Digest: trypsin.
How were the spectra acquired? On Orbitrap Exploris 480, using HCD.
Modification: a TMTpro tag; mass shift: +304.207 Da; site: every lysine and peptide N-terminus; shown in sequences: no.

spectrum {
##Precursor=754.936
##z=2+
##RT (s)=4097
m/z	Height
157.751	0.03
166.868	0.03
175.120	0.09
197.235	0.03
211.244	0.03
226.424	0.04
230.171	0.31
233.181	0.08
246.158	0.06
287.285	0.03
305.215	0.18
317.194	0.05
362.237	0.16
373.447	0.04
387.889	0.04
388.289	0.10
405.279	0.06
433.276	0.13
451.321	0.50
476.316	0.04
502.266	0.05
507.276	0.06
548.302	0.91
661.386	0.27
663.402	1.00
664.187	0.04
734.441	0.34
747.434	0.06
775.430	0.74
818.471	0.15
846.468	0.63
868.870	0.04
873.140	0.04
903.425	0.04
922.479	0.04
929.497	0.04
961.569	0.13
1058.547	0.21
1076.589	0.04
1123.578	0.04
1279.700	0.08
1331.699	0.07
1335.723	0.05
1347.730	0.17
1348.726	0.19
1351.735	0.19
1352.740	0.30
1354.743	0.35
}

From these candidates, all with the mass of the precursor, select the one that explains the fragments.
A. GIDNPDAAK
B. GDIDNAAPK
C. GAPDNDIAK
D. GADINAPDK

D
b and y ions matched: 3 for A, 3 for B, 5 for C and 12 for D.

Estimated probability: 0.99
Explained peaks: 305.215 is tag ion, 362.237 is b1+, 405.279 is a2+, 433.276 is b2+, 451.321 is y1+, 548.302 is b3+, 661.386 is b4+, 663.402 is y3+, 734.441 is y4+, 747.434 is a5+, 775.430 is b5+, 818.471 is a6+, 846.468 is b6+, 961.569 is y6+, 1058.547 is b8+, 1076.589 is y7+